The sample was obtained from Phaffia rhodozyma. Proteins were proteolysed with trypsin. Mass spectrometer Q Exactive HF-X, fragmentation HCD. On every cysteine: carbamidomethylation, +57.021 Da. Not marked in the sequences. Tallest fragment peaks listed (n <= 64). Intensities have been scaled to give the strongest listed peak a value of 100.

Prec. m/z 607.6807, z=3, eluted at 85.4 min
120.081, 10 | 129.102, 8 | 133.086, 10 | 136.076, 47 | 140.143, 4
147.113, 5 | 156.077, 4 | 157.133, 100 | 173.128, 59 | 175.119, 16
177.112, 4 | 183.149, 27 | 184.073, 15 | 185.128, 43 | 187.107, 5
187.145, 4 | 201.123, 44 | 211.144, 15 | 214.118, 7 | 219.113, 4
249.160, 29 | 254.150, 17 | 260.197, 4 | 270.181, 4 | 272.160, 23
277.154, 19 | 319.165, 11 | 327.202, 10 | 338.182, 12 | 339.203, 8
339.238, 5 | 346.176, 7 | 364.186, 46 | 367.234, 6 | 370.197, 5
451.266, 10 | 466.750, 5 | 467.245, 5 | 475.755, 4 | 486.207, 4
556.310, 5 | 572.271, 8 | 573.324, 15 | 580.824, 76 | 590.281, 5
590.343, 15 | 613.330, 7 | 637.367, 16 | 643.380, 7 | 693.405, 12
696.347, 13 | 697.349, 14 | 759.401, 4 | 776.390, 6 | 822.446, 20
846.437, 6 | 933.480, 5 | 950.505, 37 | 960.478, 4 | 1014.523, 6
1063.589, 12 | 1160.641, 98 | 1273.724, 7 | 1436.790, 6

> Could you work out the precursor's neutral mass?
Taking the proton mass 1.00728 off the m/z and then multiplying by 3 gives 1820.020 Da.

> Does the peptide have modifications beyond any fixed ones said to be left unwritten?
Yes. What should be reported: a diglycine remnant of ubiquitin on K11.

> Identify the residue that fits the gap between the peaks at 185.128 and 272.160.
Gap 87.032: serine (S), residue mass 87.032.

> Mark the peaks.
136.076,immonium Y
157.133,a2
173.128,internal LS-CO
175.119,y1
183.149,internal LP-CO
185.128,b2
201.123,internal LS
211.144,internal LP
249.160,internal IY-CO
254.150,b3-H2O
272.160,b3
277.154,internal IY
338.182,y2
339.203,internal PIQ
346.176,internal SIY-H2O
364.186,internal SIY
367.234,b4-H2O
451.266,y3
466.750,y6-H2O 2+
467.245,y6-NH3 2+
475.755,y6 2+
580.824,y8 2+
613.330,internal IQEK[GG]
637.367,y9 2+
643.380,b6-H2O
693.405,y4
822.446,y5
933.480,y6-NH3
950.505,y6
1063.589,y7
1160.641,y8
1273.724,y9
1436.790,y10

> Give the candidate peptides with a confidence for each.
ALSIYLPIQEK[GG]IYR (very strong)

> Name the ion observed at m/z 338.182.
m/z 338.182 is y2: the last 2 residues (YR), charge 1+.

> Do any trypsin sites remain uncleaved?
No, none.

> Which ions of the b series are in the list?
b2 and b3.

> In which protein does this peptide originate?
sterol 22-desaturase (CYP61, K4MMI7), residues 164 to 177.